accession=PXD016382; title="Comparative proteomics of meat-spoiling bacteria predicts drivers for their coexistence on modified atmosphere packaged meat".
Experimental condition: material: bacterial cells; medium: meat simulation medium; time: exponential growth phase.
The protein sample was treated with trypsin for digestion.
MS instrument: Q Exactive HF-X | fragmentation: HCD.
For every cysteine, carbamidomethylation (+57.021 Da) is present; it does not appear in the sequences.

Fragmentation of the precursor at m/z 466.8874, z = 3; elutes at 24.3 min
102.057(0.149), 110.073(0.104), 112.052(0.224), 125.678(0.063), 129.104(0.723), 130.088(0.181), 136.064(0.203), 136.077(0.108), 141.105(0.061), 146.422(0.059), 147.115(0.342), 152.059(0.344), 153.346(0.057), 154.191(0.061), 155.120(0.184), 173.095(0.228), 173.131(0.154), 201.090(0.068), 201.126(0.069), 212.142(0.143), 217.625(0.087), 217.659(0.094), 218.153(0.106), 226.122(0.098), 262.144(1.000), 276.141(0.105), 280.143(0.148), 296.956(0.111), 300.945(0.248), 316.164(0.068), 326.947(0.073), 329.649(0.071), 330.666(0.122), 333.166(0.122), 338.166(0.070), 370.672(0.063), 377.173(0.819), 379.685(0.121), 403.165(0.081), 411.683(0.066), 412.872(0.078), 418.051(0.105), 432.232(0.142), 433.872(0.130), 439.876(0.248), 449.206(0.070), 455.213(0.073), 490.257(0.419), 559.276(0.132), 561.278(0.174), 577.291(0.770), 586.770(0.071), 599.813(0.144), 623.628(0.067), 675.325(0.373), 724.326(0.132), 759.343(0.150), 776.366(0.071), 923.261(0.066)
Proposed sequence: M[Oxidation]KGVENM[Oxidation]SIDDK 99%
Mods: oxidation on M1 and oxidation on M7
Calculated monoisotopic mass: 1397.6167 Da
Error: +16.9 ppm
Intensity explained: 59%
Backbone bonds with an ion: 10 of 11
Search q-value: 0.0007
Protein: Signal recognition particle protein (ffh, A0A1D2K7G6)
Precursor neutral mass: 1397.640 Da
Residues whose order the peaks leave open: M1-K2
Ion assignments:
ion	m/z
y2	262.144
y3	377.173
y5	577.291
y1-H2O	129.104
y4	490.257
b6	675.325
y1	147.115
y1-NH3	130.088
b5	561.278
int SI-CO	173.131
immonium E	102.057
y5-H2O 2+	280.143
b2-CH4SO	212.142
b4	432.232
y5-H2O	559.276
y6	724.326
b3	333.166
b2	276.141
b6-NH3 2+	329.649
b6 2+	338.166
int SI	201.126
b7 2+	411.683